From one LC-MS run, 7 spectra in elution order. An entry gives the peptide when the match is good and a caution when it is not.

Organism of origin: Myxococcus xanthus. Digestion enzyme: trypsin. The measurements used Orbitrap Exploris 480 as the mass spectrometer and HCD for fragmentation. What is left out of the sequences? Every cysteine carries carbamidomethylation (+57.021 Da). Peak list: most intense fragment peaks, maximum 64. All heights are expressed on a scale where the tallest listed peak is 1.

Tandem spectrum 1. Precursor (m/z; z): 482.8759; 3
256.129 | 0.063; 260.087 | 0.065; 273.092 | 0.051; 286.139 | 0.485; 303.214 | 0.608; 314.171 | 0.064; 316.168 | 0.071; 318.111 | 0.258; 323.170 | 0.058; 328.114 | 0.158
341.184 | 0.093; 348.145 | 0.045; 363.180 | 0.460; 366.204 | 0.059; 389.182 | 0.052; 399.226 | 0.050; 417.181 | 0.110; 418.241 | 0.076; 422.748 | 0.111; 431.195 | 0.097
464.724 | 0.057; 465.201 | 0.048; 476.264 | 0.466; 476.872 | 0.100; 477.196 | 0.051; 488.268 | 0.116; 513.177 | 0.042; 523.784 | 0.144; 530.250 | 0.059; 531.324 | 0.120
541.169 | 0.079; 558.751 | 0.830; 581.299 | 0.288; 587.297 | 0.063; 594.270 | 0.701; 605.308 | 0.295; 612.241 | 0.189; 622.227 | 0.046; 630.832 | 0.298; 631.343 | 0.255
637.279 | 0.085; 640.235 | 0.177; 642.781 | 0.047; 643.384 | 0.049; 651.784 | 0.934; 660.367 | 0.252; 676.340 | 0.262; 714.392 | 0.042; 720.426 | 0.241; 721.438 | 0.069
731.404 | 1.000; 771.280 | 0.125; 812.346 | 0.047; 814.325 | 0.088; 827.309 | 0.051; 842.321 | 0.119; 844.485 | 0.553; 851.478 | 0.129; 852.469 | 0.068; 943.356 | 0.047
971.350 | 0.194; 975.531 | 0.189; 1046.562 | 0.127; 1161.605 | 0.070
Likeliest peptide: none found

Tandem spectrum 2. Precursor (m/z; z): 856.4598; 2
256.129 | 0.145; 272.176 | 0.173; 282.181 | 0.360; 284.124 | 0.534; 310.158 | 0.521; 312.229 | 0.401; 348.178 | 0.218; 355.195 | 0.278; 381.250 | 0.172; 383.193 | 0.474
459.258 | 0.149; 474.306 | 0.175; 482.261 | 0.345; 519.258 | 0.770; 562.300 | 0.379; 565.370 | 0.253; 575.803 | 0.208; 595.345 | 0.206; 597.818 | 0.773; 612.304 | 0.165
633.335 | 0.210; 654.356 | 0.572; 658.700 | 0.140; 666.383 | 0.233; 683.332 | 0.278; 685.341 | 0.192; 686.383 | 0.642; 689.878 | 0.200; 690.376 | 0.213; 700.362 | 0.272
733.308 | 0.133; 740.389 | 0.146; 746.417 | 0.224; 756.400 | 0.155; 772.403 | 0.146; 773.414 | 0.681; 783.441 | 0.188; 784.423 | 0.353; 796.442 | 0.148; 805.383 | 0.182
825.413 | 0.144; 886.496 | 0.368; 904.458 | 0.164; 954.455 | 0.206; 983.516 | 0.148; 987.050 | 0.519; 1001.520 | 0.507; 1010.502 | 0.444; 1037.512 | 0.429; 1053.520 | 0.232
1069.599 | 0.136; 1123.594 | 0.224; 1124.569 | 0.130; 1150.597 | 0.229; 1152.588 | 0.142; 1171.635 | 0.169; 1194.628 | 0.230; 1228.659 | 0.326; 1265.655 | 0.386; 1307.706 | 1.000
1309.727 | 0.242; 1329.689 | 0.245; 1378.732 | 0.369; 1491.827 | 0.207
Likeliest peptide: VLVVEDEPEIAAVLSE 90%
Chemical formula: C76H126N16O28 | Mass error: +7.2 ppm | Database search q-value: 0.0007
Peak assignments:
256.129 | 0.145 <n/a>; 272.176 | 0.173 <n/a>; 282.181 | 0.360 <n/a>; 284.124 | 0.534 <n/a>; 310.158 | 0.521 <n/a>; 312.229 | 0.401 <b3>; 348.178 | 0.218 <y3>; 355.195 | 0.278 <n/a>; 381.250 | 0.172 <n/a>; 383.193 | 0.474 <n/a>
459.258 | 0.149 <n/a>; 474.306 | 0.175 <n/a>; 482.261 | 0.345 <n/a>; 519.258 | 0.770 <n/a>; 562.300 | 0.379 <n/a>; 565.370 | 0.253 <n/a>; 575.803 | 0.208 <n/a>; 595.345 | 0.206 <n/a>; 597.818 | 0.773 <n/a>; 612.304 | 0.165 <n/a>
633.335 | 0.210 <n/a>; 654.356 | 0.572 <n/a>; 658.700 | 0.140 <n/a>; 666.383 | 0.233 <n/a>; 683.332 | 0.278 <n/a>; 685.341 | 0.192 <n/a>; 686.383 | 0.642 <n/a>; 689.878 | 0.200 <n/a>; 690.376 | 0.213 <n/a>; 700.362 | 0.272 <n/a>
733.308 | 0.133 <n/a>; 740.389 | 0.146 <n/a>; 746.417 | 0.224 <n/a>; 756.400 | 0.155 <n/a>; 772.403 | 0.146 <n/a>; 773.414 | 0.681 <n/a>; 783.441 | 0.188 <n/a>; 784.423 | 0.353 <n/a>; 796.442 | 0.148 <n/a>; 805.383 | 0.182 <n/a>
825.413 | 0.144 <n/a>; 886.496 | 0.368 <n/a>; 904.458 | 0.164 <n/a>; 954.455 | 0.206 <n/a>; 983.516 | 0.148 <n/a>; 987.050 | 0.519 <n/a>; 1001.520 | 0.507 <n/a>; 1010.502 | 0.444 <b9>; 1037.512 | 0.429 <n/a>; 1053.520 | 0.232 <n/a>
1069.599 | 0.136 <n/a>; 1123.594 | 0.224 <b10>; 1124.569 | 0.130 <n/a>; 1150.597 | 0.229 <n/a>; 1152.588 | 0.142 <n/a>; 1171.635 | 0.169 <n/a>; 1194.628 | 0.230 <b11>; 1228.659 | 0.326 <n/a>; 1265.655 | 0.386 <b12>; 1307.706 | 1.000 <n/a>
1309.727 | 0.242 <n/a>; 1329.689 | 0.245 <n/a>; 1378.732 | 0.369 <n/a>; 1491.827 | 0.207 <n/a>

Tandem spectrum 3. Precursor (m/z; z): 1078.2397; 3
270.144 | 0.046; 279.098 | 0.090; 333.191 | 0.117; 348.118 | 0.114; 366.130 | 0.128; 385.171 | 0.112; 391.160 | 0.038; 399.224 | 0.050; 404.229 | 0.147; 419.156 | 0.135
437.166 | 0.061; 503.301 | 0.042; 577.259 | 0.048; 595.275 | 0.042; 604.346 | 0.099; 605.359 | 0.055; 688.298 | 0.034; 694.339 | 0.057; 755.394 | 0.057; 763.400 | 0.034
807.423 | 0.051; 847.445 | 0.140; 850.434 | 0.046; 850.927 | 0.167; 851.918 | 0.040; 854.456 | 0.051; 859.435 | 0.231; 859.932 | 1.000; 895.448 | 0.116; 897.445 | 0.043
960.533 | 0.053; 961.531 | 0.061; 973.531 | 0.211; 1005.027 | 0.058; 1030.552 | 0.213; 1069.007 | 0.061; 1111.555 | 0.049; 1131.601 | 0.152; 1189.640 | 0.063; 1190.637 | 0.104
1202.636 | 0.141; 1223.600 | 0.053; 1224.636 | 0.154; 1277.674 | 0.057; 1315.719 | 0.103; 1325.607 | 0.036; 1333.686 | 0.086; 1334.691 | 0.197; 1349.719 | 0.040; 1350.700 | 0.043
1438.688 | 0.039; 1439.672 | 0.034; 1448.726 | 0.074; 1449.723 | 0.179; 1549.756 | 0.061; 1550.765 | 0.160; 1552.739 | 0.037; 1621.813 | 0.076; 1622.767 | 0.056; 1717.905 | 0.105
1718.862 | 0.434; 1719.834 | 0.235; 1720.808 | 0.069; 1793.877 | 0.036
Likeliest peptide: GVELVAGEVEQLPEDGPVVIATGPLTSDALTR 90%
Chemical formula: C141H234N36O50 | Mass error: +3.0 ppm | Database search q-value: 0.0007
Peak assignments:
270.144 | 0.046 <n/a>; 279.098 | 0.090 <n/a>; 333.191 | 0.117 <n/a>; 348.118 | 0.114 <n/a>; 366.130 | 0.128 <n/a>; 385.171 | 0.112 <n/a>; 391.160 | 0.038 <n/a>; 399.224 | 0.050 <b4>; 404.229 | 0.147 <n/a>; 419.156 | 0.135 <n/a>
437.166 | 0.061 <n/a>; 503.301 | 0.042 <n/a>; 577.259 | 0.048 <n/a>; 595.275 | 0.042 <int(PEDGPV)>; 604.346 | 0.099 <n/a>; 605.359 | 0.055 <n/a>; 688.298 | 0.034 <n/a>; 694.339 | 0.057 <n/a>; 755.394 | 0.057 <b8>; 763.400 | 0.034 <y7>
807.423 | 0.051 <n/a>; 847.445 | 0.140 <n/a>; 850.434 | 0.046 <n/a>; 850.927 | 0.167 <n/a>; 851.918 | 0.040 <n/a>; 854.456 | 0.051 <b9>; 859.435 | 0.231 <n/a>; 859.932 | 1.000 <n/a>; 895.448 | 0.116 <n/a>; 897.445 | 0.043 <n/a>
960.533 | 0.053 <n/a>; 961.531 | 0.061 <n/a>; 973.531 | 0.211 <y9>; 1005.027 | 0.058 <y20++>; 1030.552 | 0.213 <y10>; 1069.007 | 0.061 <n/a>; 1111.555 | 0.049 <b11>; 1131.601 | 0.152 <y11>; 1189.640 | 0.063 <n/a>; 1190.637 | 0.104 <n/a>
1202.636 | 0.141 <y12>; 1223.600 | 0.053 <n/a>; 1224.636 | 0.154 <b12>; 1277.674 | 0.057 <n/a>; 1315.719 | 0.103 <y13>; 1325.607 | 0.036 <n/a>; 1333.686 | 0.086 <n/a>; 1334.691 | 0.197 <n/a>; 1349.719 | 0.040 <n/a>; 1350.700 | 0.043 <n/a>
1438.688 | 0.039 <n/a>; 1439.672 | 0.034 <n/a>; 1448.726 | 0.074 <n/a>; 1449.723 | 0.179 <n/a>; 1549.756 | 0.061 <n/a>; 1550.765 | 0.160 <n/a>; 1552.739 | 0.037 <n/a>; 1621.813 | 0.076 <n/a>; 1622.767 | 0.056 <b16>; 1717.905 | 0.105 <n/a>
1718.862 | 0.434 <n/a>; 1719.834 | 0.235 <b17>; 1720.808 | 0.069 <n/a>; 1793.877 | 0.036 <n/a>

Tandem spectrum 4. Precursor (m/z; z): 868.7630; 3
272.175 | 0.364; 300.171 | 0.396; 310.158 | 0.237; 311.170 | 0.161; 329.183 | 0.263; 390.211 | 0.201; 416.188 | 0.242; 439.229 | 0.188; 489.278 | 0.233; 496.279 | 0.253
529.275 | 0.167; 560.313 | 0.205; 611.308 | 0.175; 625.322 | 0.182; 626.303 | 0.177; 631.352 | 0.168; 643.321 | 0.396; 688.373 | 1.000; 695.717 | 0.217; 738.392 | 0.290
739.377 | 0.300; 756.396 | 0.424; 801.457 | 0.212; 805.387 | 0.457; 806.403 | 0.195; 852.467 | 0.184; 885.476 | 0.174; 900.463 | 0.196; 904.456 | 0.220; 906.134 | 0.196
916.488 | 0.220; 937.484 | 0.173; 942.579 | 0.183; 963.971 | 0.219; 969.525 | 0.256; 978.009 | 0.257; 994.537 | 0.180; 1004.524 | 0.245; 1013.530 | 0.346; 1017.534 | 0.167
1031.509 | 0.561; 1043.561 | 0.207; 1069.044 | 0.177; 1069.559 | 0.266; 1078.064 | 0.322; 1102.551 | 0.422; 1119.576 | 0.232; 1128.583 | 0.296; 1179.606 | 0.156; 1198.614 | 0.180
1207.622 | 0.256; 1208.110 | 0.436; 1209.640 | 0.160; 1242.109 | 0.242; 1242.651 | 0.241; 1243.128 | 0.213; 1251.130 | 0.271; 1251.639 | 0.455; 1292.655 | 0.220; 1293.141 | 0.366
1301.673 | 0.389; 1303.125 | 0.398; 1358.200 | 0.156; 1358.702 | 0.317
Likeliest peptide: GTKGDFK[+226.0776]EIEGLADDLGAAVGASR isolated at M+1 25%; GTK[+226.0776]GDFKEIEGLADDLGAAVGASR isolated at M+1 15%
Peak assignments under the best match:
272.175 | 0.364 <n/a>; 300.171 | 0.396 <n/a>; 310.158 | 0.237 <n/a>; 311.170 | 0.161 <n/a>; 329.183 | 0.263 <n/a>; 390.211 | 0.201 <y4>; 416.188 | 0.242 <n/a>; 439.229 | 0.188 <n/a>; 489.278 | 0.233 <y5>; 496.279 | 0.253 <n/a>
529.275 | 0.167 <n/a>; 560.313 | 0.205 <y6>; 611.308 | 0.175 <n/a>; 625.322 | 0.182 <n/a>; 626.303 | 0.177 <n/a>; 631.352 | 0.168 <y7>; 643.321 | 0.396 <n/a>; 688.373 | 1.000 <y8>; 695.717 | 0.217 <n/a>; 738.392 | 0.290 <n/a>
739.377 | 0.300 <n/a>; 756.396 | 0.424 <n/a>; 801.457 | 0.212 <y9>; 805.387 | 0.457 <n/a>; 806.403 | 0.195 <n/a>; 852.467 | 0.184 <n/a>; 885.476 | 0.174 <n/a>; 900.463 | 0.196 <n/a>; 904.456 | 0.220 <n/a>; 906.134 | 0.196 <n/a>
916.488 | 0.220 <y10>; 937.484 | 0.173 <n/a>; 942.579 | 0.183 <n/a>; 963.971 | 0.219 <n/a>; 969.525 | 0.256 <n/a>; 978.009 | 0.257 <n/a>; 994.537 | 0.180 <n/a>; 1004.524 | 0.245 <n/a>; 1013.530 | 0.346 <n/a>; 1017.534 | 0.167 <n/a>
1031.509 | 0.561 <y11>; 1043.561 | 0.207 <n/a>; 1069.044 | 0.177 <n/a>; 1069.559 | 0.266 <n/a>; 1078.064 | 0.322 <n/a>; 1102.551 | 0.422 <y12>; 1119.576 | 0.232 <n/a>; 1128.583 | 0.296 <n/a>; 1179.606 | 0.156 <n/a>; 1198.614 | 0.180 <y13-NH3>
1207.622 | 0.256 <n/a>; 1208.110 | 0.436 <n/a>; 1209.640 | 0.160 <n/a>; 1242.109 | 0.242 <n/a>; 1242.651 | 0.241 <n/a>; 1243.128 | 0.213 <n/a>; 1251.130 | 0.271 <n/a>; 1251.639 | 0.455 <n/a>; 1292.655 | 0.220 <n/a>; 1293.141 | 0.366 <n/a>
1301.673 | 0.389 <n/a>; 1303.125 | 0.398 <n/a>; 1358.200 | 0.156 <n/a>; 1358.702 | 0.317 <n/a>

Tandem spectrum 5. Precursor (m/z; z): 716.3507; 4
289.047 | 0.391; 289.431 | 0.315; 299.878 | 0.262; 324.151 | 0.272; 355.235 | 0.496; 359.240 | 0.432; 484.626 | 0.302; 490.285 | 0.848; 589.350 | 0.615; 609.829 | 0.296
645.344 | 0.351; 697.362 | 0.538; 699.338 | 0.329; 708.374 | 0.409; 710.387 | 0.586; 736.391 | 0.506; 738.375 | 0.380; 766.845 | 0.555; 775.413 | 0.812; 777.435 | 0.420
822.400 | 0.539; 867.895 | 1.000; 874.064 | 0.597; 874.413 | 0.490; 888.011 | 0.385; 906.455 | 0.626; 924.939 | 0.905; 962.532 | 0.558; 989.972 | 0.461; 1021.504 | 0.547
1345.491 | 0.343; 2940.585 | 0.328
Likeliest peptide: LIQAQSTAAMLTTFNEVDMGEVMALR plus a sodium ion in place of a proton (+21.982 Da), site not determined 40%
Peak assignments:
289.047 | 0.391 <n/a>; 289.431 | 0.315 <n/a>; 299.878 | 0.262 <n/a>; 324.151 | 0.272 <n/a>; 355.235 | 0.496 <b3>; 359.240 | 0.432 <y3>; 484.626 | 0.302 <n/a>; 490.285 | 0.848 <y4>; 589.350 | 0.615 <y5>; 609.829 | 0.296 <n/a>
645.344 | 0.351 <n/a>; 697.362 | 0.538 <n/a>; 699.338 | 0.329 <n/a>; 708.374 | 0.409 <n/a>; 710.387 | 0.586 <n/a>; 736.391 | 0.506 <n/a>; 738.375 | 0.380 <n/a>; 766.845 | 0.555 <y13++>; 775.413 | 0.812 <y7>; 777.435 | 0.420 <n/a>
822.400 | 0.539 <n/a>; 867.895 | 1.000 <y15++>; 874.064 | 0.597 <n/a>; 874.413 | 0.490 <n/a>; 888.011 | 0.385 <n/a>; 906.455 | 0.626 <y8>; 924.939 | 0.905 <n/a>; 962.532 | 0.558 <n/a>; 989.972 | 0.461 <n/a>; 1021.504 | 0.547 <n/a>
1345.491 | 0.343 <n/a>; 2940.585 | 0.328 <n/a>

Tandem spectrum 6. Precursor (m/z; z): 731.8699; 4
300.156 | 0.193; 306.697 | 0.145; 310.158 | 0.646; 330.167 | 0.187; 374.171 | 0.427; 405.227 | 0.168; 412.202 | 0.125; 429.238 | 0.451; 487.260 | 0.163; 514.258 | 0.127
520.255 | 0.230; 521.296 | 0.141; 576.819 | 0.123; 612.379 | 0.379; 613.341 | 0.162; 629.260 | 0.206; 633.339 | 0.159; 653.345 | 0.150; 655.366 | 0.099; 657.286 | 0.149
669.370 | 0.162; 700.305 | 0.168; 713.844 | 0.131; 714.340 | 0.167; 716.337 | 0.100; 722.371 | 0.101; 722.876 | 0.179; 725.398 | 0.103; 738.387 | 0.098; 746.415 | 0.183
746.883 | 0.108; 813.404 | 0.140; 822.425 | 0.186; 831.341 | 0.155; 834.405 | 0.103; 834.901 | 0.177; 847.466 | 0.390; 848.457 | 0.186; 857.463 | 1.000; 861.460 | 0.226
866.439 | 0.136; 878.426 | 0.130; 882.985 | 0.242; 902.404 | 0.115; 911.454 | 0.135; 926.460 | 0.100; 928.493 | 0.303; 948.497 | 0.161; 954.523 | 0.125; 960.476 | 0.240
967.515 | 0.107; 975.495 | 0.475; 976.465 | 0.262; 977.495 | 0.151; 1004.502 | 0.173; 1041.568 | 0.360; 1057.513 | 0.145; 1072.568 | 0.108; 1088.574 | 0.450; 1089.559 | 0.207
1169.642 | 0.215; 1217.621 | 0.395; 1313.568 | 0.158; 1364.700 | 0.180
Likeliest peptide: SELPGMVEDAMAGK[+226.0776]IQLAPFVTHTR 40%
Peak assignments:
300.156 | 0.193 <n/a>; 306.697 | 0.145 <n/a>; 310.158 | 0.646 <n/a>; 330.167 | 0.187 <b3>; 374.171 | 0.427 <n/a>; 405.227 | 0.168 <n/a>; 412.202 | 0.125 <n/a>; 429.238 | 0.451 <y7++>; 487.260 | 0.163 <n/a>; 514.258 | 0.127 <n/a>
520.255 | 0.230 <n/a>; 521.296 | 0.141 <y9++>; 576.819 | 0.123 <y10-NH3++>; 612.379 | 0.379 <n/a>; 613.341 | 0.162 <y5>; 629.260 | 0.206 <int(PGMVED)>; 633.339 | 0.159 <n/a>; 653.345 | 0.150 <int(GK[+226.0776]IQ)>; 655.366 | 0.099 <n/a>; 657.286 | 0.149 <n/a>
669.370 | 0.162 <n/a>; 700.305 | 0.168 <n/a>; 713.844 | 0.131 <n/a>; 714.340 | 0.167 <b7>; 716.337 | 0.100 <n/a>; 722.371 | 0.101 <n/a>; 722.876 | 0.179 <n/a>; 725.398 | 0.103 <n/a>; 738.387 | 0.098 <n/a>; 746.415 | 0.183 <n/a>
746.883 | 0.108 <n/a>; 813.404 | 0.140 <n/a>; 822.425 | 0.186 <n/a>; 831.341 | 0.155 <n/a>; 834.405 | 0.103 <n/a>; 834.901 | 0.177 <n/a>; 847.466 | 0.390 <y13++>; 848.457 | 0.186 <n/a>; 857.463 | 1.000 <y7>; 861.460 | 0.226 <n/a>
866.439 | 0.136 <n/a>; 878.426 | 0.130 <b15++>; 882.985 | 0.242 <y14++>; 902.404 | 0.115 <n/a>; 911.454 | 0.135 <n/a>; 926.460 | 0.100 <n/a>; 928.493 | 0.303 <y8>; 948.497 | 0.161 <y15++>; 954.523 | 0.125 <n/a>; 960.476 | 0.240 <n/a>
967.515 | 0.107 <n/a>; 975.495 | 0.475 <y16-NH3++>; 976.465 | 0.262 <n/a>; 977.495 | 0.151 <n/a>; 1004.502 | 0.173 <n/a>; 1041.568 | 0.360 <y9>; 1057.513 | 0.145 <n/a>; 1072.568 | 0.108 <n/a>; 1088.574 | 0.450 <n/a>; 1089.559 | 0.207 <n/a>
1169.642 | 0.215 <y10>; 1217.621 | 0.395 <n/a>; 1313.568 | 0.158 <n/a>; 1364.700 | 0.180 <n/a>

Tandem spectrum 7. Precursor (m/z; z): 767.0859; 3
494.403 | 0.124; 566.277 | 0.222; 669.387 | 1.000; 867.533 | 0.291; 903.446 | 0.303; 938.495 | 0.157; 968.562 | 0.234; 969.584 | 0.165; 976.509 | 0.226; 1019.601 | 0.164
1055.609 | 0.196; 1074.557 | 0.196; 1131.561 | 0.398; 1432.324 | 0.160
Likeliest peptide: PIFSDTLELDLSTVVPSLAGPK 45%; PLFSDTLELDLSTVVPSLAGPK 45%
Peak assignments under the best match:
494.403 | 0.124 <n/a>; 566.277 | 0.222 <n/a>; 669.387 | 1.000 <y7>; 867.533 | 0.291 <y9>; 903.446 | 0.303 <b8>; 938.495 | 0.157 <n/a>; 968.562 | 0.234 <y10>; 969.584 | 0.165 <n/a>; 976.509 | 0.226 <n/a>; 1019.601 | 0.164 <n/a>
1055.609 | 0.196 <y11>; 1074.557 | 0.196 <n/a>; 1131.561 | 0.398 <b10>; 1432.324 | 0.160 <n/a>